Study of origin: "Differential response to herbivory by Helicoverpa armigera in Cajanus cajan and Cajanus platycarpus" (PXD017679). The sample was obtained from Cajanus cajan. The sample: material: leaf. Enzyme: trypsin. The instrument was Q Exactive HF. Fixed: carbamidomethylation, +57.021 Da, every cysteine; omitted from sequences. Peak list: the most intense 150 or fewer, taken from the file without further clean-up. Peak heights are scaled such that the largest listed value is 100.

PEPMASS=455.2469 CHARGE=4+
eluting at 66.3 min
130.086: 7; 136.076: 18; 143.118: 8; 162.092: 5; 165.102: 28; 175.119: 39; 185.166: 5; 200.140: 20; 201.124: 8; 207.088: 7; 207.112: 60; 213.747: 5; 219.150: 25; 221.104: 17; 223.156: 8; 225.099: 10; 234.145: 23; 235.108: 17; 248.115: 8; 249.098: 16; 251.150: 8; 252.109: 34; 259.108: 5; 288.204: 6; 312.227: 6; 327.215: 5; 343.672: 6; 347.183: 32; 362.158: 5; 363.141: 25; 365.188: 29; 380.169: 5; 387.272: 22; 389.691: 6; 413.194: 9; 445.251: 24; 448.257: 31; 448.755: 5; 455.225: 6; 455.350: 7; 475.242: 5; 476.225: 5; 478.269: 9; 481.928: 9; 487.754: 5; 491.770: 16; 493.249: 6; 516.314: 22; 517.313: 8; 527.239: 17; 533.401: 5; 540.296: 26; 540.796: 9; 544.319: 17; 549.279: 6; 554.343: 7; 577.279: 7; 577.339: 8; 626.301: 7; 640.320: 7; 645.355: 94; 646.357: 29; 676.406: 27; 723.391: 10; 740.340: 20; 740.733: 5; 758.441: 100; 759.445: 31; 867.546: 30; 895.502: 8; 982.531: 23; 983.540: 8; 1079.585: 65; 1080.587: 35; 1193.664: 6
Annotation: 175.119 y1+, 288.204 y2+, 387.272 y3+, 516.314 y4+, 645.355 y5+, 758.441 y6+, 895.502 y7+, 448.257 y7++, 982.531 y8+, 491.770 y8++, 1079.585 y9+, 540.296 y9++, 481.928 y12+++, 626.301 b5+, 219.150 a2+, 207.088 SH-H2O internal, 223.156 HL-CO internal, 225.099 SH internal, 251.150 HL internal, 252.109 HN internal, 380.169 QHN internal, 413.194 FQH internal, 493.249 QHNI internal, 527.239 FQHN internal, 448.755 y7++ M+1, 517.313 y4+ M+1, 540.796 y9++ M+1, 646.357 y5+ M+1, 759.445 y6+ M+1, 983.540 y8+ M+1, 1080.587 y9+ M+1
Putative IDs: {"VFQHNIPSHLEEVLR": "high"}
PTMs: none; Molecular formula: C82H128N24O23; Intensity explained: 56%; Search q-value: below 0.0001; From protein: Serine palmitoyltransferase 2 (KK1_016669, A0A151T543); Position in protein: 211-225; Protein's organism: Cajanus cajan